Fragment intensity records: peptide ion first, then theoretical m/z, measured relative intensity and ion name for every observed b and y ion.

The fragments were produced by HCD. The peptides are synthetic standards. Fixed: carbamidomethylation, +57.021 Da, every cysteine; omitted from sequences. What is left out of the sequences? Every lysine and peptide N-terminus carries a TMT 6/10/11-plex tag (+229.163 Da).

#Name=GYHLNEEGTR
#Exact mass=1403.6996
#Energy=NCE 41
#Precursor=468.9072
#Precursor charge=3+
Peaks
m/z 175.119 (23) <y1>
m/z 276.167 (1) <y2>
m/z 287.192 (36) <b1>
m/z 294.161 (20) <b3++>
m/z 333.188 (20) <y3>
m/z 350.703 (2) <b4++>
m/z 407.724 (4) <b5++>
m/z 450.255 (100) <b2>
m/z 462.231 (16) <y4>
m/z 587.314 (40) <b3>
m/z 591.273 (13) <y5>
m/z 705.316 (28) <y6>
m/z 818.400 (10) <y7>
//

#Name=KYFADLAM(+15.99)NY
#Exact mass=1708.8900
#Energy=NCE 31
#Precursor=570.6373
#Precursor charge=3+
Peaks
m/z 182.081 (5) <y1>
m/z 296.124 (10) <y2>
m/z 375.749 (5) <b2++>
m/z 443.159 (5) <y3>
m/z 449.284 (5) <b3++>
m/z 484.802 (12) <b4++>
m/z 514.197 (1) <y4>
m/z 542.316 (84) <b5++>
m/z 598.858 (59) <b6++>
m/z 634.376 (100) <b7++>
m/z 707.894 (30) <b8++>
m/z 764.915 (9) <b9++>
//

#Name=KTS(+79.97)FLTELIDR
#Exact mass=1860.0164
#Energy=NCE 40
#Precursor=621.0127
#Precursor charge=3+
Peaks
m/z 175.119 (100) <y1>
m/z 290.146 (5) <y2>
m/z 294.218 (10) <b1++>
m/z 344.742 (9) <b2++>
m/z 403.230 (5) <y3>
m/z 428.241 (2) <b3++>
m/z 516.314 (21) <y4>
m/z 558.317 (4) <b5++>
m/z 587.428 (3) <b1>
m/z 645.357 (7) <y5>
m/z 673.362 (6) <b7++>
m/z 729.904 (3) <b8++>
m/z 746.404 (20) <y6>
m/z 843.960 (2) <b10++>
m/z 859.488 (8) <y7>
m/z 1006.557 (9) <y8>
//

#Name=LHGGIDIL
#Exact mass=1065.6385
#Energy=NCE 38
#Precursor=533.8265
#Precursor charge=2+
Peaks
m/z 132.102 (1) <y1>
m/z 245.186 (3) <y2>
m/z 297.682 (23) <b4++>
m/z 343.254 (6) <b1>
m/z 354.224 (6) <b5++>
m/z 411.737 (100) <b6++>
m/z 480.313 (11) <b2>
m/z 537.335 (3) <b3>
m/z 594.356 (14) <b4>
m/z 707.440 (4) <b5>
m/z 822.467 (23) <b6>
//

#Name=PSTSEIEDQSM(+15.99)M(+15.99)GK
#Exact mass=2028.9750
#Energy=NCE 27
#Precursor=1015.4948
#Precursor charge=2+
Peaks
m/z 376.276 (18) <y1>
m/z 414.255 (20) <b2>
m/z 433.297 (22) <y2>
m/z 515.303 (24) <b3>
m/z 580.333 (13) <y3>
m/z 602.335 (22) <b4>
m/z 731.377 (44) <b5>
m/z 814.400 (16) <y5>
m/z 844.461 (36) <b6>
m/z 942.459 (82) <y6>
m/z 973.504 (38) <b7>
m/z 1057.486 (16) <y7>
m/z 1088.531 (100) <b8>
m/z 1186.528 (13) <y8>
m/z 1216.589 (9) <b9>
m/z 1299.612 (9) <y9>
m/z 1303.621 (7) <b10>
//